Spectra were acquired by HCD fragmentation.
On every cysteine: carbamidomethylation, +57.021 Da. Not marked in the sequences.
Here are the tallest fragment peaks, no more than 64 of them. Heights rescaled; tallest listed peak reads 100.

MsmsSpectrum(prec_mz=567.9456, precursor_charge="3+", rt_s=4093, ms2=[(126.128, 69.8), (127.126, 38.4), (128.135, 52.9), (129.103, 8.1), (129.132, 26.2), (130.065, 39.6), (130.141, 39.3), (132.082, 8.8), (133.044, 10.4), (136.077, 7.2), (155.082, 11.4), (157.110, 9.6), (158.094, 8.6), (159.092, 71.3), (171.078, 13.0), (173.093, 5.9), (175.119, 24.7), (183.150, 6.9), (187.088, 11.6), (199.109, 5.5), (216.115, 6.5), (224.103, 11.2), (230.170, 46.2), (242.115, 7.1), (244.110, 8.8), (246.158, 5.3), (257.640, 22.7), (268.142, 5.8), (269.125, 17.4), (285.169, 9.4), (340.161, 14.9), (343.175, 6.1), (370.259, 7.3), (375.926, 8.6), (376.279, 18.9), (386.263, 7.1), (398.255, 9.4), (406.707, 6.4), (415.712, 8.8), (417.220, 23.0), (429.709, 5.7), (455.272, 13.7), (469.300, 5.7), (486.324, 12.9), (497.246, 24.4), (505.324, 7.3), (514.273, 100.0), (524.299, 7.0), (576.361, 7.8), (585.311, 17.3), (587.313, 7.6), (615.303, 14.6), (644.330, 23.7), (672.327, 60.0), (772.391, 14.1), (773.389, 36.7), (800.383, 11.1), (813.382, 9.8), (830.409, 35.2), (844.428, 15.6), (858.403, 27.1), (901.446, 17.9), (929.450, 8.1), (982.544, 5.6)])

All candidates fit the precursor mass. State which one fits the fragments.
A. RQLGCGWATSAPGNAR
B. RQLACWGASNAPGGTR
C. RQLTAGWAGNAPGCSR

Which one? A, RQLGCGWATSAPGNAR. Matching b and y ions: 15 for A, 5 for B and 3 for C.

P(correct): 99%
Assigned peaks: y5 (514.273), imm(W) (159.092), b6 (672.327), y8 (773.389), a7 (830.409), b7 (858.403), y1 (175.119), y5-NH3 (497.246), a6 (644.330), y4 (417.220), y5++ (257.640), internal-PGN (269.125), y6 (585.311), y9 (844.428), internal-APGN (340.161), b5 (615.303), b4 (455.272), internal-PG (155.082), imm(C(cam)) (133.044), y1-H2O (157.110), b2 (285.169), b3 (398.255), internal-GW (244.110), y1-NH3 (158.094), a3 (370.259), internal-GW-CO (216.115), y3-NH3 (343.175), internal-AT (173.093), b2-NH3 (268.142), b7++ (429.709), y2 (246.158)